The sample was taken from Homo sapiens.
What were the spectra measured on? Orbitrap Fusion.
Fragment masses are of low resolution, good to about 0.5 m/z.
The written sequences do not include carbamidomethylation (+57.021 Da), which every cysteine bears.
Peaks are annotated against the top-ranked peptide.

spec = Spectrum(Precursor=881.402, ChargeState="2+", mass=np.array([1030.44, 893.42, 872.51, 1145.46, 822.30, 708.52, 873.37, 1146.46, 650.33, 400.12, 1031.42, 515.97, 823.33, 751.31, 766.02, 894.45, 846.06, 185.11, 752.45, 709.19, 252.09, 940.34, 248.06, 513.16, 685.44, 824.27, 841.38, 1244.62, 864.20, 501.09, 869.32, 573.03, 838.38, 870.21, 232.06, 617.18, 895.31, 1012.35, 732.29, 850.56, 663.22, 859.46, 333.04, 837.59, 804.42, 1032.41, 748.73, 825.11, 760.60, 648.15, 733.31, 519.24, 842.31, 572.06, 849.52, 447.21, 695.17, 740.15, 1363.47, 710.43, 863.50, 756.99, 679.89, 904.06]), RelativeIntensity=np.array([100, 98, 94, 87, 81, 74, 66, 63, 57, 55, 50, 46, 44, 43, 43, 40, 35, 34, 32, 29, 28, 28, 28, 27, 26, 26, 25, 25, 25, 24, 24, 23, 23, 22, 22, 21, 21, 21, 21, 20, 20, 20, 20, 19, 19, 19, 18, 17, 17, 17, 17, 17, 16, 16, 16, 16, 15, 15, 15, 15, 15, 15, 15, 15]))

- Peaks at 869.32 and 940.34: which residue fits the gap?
  The interval measures 71.02 and matches alanine (A), residue mass 71.04.

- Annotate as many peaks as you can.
  185.11,y(1)+
400.12,y(3)+
513.16,y(4)+
650.33,y(5)+
751.31,y(6)+
822.30,y(7)+
893.42,y(8)+
447.21,y(8)++
1030.44,y(9)+
515.97,y(9)++
1145.46,y(10)+
1244.62,y(11)+
679.89,y(12)++
708.52,y(13)++
766.02,y(14)++
846.06,y(15)++
232.06,b(2)+
617.18,b(6)+
869.32,b(8)+
940.34,b(9)+
804.42,y(7)-H2O+
501.09,b(5)-NH3+
732.29,b(7)+ or b(14)++
872.51,parent-H2O++
823.33,y(7)+ 13C
894.45,y(8)+ 13C
1031.42,y(9)+ 13C
1146.46,y(10)+ 13C

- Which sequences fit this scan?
  ACDGNVDHAATHITNR[+10.0083]
Confidence in the match: very high, 99%

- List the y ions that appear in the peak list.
  y1, y3, y4, y5, y6, y7, y8, y9, y10, y11, y12, y13, y14 and y15.

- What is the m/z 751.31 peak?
  What appears at m/z 751.31 is y(6)+, namely the last 6 residues (THITNR), charge 1+.